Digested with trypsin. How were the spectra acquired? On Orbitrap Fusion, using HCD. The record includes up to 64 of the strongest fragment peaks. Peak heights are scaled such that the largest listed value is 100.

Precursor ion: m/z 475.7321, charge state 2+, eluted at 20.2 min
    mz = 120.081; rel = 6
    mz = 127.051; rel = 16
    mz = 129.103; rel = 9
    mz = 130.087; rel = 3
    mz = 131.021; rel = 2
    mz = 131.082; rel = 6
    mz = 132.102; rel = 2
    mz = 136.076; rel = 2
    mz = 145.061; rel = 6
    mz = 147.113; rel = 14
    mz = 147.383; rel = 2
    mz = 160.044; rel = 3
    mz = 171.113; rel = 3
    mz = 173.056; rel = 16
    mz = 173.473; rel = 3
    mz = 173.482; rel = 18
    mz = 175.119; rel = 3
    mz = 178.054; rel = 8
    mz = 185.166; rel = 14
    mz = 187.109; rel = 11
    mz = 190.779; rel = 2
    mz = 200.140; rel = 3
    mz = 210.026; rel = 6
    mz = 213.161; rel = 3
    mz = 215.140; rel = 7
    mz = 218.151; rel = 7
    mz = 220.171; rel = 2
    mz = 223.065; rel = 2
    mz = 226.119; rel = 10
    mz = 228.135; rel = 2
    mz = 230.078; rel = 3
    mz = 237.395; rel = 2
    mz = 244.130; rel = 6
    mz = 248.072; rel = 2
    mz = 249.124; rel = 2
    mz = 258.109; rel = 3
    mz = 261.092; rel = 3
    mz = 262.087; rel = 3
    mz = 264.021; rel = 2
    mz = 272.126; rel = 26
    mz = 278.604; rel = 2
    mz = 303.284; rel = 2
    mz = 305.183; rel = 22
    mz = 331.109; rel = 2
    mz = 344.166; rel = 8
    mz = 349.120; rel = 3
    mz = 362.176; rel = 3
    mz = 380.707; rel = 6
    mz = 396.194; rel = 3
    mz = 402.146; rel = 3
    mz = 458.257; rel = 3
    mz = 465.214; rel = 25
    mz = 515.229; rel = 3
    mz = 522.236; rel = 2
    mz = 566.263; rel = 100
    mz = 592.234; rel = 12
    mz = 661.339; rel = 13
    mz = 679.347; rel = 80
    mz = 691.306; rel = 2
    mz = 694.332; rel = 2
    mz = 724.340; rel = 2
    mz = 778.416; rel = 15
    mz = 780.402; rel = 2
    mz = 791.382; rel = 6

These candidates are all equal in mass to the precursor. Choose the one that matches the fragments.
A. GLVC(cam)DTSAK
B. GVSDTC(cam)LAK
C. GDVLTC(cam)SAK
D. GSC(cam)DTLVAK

GDVLTC(cam)SAK, choice C.

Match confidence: very strong, 99%
Interpreted peaks: y(1) (147.113); y(2) (218.151); y(3) (305.183); y(4) (465.214); y(5) (566.263); y(6) (679.347); y(7) (778.416); b(2) (173.056); b(3) (272.126); y(1)-H2O (129.103); y(1)-NH3 (130.087); y(2)-H2O (200.140); y(6)-H2O (661.339); y(7)-H2O(2+) (380.707); a(2) (145.061); a(3) (244.130); int. VL-CO (185.166); int. VL (213.161); int. LT (215.140); int. C(cam)S (248.072); int. TC(cam) (262.087); int. TC(cam)S-H2O (331.109); int. TC(cam)S (349.120)